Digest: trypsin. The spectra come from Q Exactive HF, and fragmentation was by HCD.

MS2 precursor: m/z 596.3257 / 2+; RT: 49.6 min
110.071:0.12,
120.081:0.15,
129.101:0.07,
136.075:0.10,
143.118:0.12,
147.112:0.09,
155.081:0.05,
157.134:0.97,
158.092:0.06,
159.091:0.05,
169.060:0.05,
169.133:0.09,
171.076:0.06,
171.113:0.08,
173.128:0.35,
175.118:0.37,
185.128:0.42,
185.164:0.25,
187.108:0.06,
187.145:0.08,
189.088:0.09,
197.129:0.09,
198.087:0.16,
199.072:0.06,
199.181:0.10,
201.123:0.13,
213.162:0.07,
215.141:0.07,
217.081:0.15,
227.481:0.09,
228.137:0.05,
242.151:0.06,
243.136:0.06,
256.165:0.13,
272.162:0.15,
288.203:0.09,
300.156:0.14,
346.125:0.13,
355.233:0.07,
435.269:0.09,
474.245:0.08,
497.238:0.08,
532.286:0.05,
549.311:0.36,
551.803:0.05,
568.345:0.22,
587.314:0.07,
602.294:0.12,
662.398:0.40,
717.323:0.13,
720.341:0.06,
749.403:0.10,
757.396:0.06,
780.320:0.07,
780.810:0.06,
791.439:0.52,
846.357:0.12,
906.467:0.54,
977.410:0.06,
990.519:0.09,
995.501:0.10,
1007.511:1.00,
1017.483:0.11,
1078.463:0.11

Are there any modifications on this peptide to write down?
None to report.

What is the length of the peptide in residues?
It contains 10 residues.

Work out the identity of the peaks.
y1 +R at 175.118, y2 +L at 288.203, y3 +F at 435.269, y4 +N at 549.311, y5 +I at 662.398, y6 +E at 791.439, y7 +D at 906.467, y8 +T at 1007.511, b2 +AL at 185.128, y1-17 at 158.092, y4-17 at 532.286, y9-18^2 at 551.803, a2 at 157.134, precursor-18^2 at 587.314, internal-TD-28 at 189.088, internal-TD-18 at 199.072, internal-TD at 217.081, internal-EI at 243.136, internal-TDE at 346.125, imm(F) at 120.081

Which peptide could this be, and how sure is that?
ALTDEINFLR - 0.99